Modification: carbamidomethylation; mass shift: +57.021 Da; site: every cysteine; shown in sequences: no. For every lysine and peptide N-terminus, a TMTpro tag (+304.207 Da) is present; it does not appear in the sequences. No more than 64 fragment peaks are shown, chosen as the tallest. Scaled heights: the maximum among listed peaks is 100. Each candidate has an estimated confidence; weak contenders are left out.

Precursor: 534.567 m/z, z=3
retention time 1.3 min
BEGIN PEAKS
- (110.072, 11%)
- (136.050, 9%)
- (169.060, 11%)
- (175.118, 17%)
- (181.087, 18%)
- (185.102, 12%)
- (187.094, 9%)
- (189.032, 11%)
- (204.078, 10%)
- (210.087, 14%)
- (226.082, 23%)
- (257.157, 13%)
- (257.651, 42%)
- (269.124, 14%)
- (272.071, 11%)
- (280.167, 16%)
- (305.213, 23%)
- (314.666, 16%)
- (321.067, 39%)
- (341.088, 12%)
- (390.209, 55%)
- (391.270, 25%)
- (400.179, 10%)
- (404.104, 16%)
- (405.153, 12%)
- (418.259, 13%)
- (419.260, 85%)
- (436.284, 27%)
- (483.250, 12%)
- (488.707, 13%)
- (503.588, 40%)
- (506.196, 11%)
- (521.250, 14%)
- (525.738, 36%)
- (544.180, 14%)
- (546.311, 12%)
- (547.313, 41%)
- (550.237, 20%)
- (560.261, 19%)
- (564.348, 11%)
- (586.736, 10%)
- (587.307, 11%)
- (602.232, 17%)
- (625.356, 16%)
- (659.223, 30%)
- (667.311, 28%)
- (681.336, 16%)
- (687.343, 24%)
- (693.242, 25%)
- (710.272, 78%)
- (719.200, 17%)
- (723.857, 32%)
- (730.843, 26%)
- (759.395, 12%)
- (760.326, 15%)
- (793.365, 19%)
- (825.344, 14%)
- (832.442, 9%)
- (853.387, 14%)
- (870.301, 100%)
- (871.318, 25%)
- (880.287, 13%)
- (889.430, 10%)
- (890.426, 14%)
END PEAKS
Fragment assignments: 175.118 [y1], 390.209 [y4], 550.237 [y5], 710.272 [y6], 870.301 [y7], 419.260 [b1], 547.313 [b2], 187.094 [y4-NH3++], 693.242 [y6-NH3], 587.307 [b3-NH3], 391.270 [a1], 305.213 [intact tag]
Candidate sequences:
* NQGQCCCAGSR | 99%
Mods: only the fixed ones
Monoisotopic mass: 1600.6829 Da
Share of listed intensity explained: 35%
Bonds covered: 7 of 10
From protein: Aldehyde dehydrogenase, mitochondrial (ALDH2, P05091)
Measured neutral mass: 1600.679 Da
Peptide ends: one end was not made by the enzyme
Residues whose order the peaks leave open: G3-Q4, A8-S10

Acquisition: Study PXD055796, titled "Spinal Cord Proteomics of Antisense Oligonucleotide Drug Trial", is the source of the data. Sample from Homo sapiens. Recorded for this sample: run type: fraction series; material: spinal cord tissue; extract: high-pH reversed-phase peptide fraction; fraction: 43. Digestion of the proteins employed trypsin. How were the spectra acquired? On Orbitrap Astral, using HCD.